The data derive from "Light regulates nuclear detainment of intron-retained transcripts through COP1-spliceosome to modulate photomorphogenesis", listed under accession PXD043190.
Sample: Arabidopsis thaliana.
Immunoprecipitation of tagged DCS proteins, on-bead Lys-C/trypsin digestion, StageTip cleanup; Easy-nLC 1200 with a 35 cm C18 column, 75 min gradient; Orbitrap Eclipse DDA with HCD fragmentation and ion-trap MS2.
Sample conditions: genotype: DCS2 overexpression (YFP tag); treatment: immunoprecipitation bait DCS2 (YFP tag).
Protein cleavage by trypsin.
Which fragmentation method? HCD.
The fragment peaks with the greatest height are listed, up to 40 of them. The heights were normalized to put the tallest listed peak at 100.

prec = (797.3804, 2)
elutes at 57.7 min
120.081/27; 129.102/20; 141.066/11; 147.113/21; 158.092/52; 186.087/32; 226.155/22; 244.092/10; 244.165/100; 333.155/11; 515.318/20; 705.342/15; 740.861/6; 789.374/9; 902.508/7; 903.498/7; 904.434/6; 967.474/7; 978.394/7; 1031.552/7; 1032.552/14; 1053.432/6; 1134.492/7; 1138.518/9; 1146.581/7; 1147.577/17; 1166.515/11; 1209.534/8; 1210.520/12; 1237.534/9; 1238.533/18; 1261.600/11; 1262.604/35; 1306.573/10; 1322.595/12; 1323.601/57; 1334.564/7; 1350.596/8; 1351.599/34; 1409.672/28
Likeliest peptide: NAFDDEERPYLPK
Confidence: 99%
Mods: none; Calculated mass: 1592.7471 Da; Precursor error: -0.5 ppm; Bond coverage: 7 of 12; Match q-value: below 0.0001; Precursor neutral mass: 1592.746 Da
Assignments:
imm. F 120.08
y1-H2O 129.10
y1 147.11
a2 158.09
b2 186.09
y2-H2O 226.16
y2 244.17
b3 333.16
y7 902.51
y8 1031.55
y9 1146.58
y10 1261.60
a11 1322.60
b11 1350.60